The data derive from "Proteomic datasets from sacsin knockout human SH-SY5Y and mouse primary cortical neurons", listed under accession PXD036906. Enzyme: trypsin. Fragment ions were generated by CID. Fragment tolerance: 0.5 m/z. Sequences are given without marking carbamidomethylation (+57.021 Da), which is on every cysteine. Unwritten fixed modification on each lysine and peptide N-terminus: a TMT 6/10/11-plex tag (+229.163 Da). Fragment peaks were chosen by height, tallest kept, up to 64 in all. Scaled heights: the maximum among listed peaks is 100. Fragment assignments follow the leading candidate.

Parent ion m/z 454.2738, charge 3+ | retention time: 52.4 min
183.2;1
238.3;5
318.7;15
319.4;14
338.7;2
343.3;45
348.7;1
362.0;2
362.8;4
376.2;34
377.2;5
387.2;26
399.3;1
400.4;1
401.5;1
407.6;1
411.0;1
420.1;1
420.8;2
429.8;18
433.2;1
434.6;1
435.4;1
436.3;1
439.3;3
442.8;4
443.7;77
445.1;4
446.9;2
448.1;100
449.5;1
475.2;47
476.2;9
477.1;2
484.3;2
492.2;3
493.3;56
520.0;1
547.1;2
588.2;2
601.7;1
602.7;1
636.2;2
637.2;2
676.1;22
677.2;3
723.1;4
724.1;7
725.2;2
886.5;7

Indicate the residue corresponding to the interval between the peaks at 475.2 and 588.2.
A gap of 113.0 fits leucine or isoleucine (L/I), residue mass 113.1.

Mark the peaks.
376.2 [y1], 475.2 [y2], 238.3 [y2^2], 588.2 [y3], 343.3 [y4^2], 676.1 [b4], 338.7 [b4^2], 387.2 [b5^2], 886.5 [b6], 443.7 [b6^2], 493.3 [b7^2], 448.1 [precursor-H2O^3], 377.2 [y1 M+1], 476.2 [y2 M+1], 677.2 [b4 M+1]

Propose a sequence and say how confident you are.
STEEPIVK, probability 99%

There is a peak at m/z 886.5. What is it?
m/z 886.5, ion b6, the first 6 residues (STEEPI), charge 1+.